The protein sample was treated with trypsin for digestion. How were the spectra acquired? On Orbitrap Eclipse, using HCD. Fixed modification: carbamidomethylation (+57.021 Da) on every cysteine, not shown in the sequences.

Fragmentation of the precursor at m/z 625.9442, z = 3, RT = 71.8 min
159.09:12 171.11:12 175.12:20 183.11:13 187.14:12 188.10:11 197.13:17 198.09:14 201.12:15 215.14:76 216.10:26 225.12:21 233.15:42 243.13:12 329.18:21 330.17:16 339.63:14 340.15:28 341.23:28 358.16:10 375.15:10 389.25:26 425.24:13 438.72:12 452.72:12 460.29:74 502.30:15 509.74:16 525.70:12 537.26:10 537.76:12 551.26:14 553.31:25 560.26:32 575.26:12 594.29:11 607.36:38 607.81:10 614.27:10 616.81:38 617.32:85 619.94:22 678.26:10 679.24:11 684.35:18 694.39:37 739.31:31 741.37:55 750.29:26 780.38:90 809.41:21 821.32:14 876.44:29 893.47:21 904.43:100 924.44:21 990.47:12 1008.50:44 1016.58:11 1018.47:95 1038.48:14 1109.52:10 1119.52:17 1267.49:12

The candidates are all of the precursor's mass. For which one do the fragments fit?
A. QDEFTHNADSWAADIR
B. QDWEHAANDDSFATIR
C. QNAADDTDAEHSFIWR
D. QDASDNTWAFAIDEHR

Which one? B, QDWEHAANDDSFATIR. Matching the b and y ions to the spectrum gives 1 for A, 9 for B, 1 for C and 1 for D.

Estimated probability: 0.99
What each peak is:
* 175.12 = y1
* 389.25 = y3
* 460.29 = y4
* 607.36 = y5
* 694.39 = y6
* 809.41 = y7
* 924.44 = y8
* 1038.48 = y9
* 1109.52 = y10
* 678.26 = b5-H2O
* 679.24 = b5-NH3
* 339.63 = b5-H2O^2
* 750.29 = b6-NH3
* 375.15 = b6-H2O^2
* 821.32 = b7-NH3
* 525.70 = b9-NH3^2
* 216.10 = a2
* 619.94 = parent-H2O^3
* 159.09 = imm. W
Likely co-fragmented peptide: ELDLYDNQIK/2 at m/z 625.82, with b2 243.13, b3 358.16, y4 502.30, y6 780.38, y8 1008.50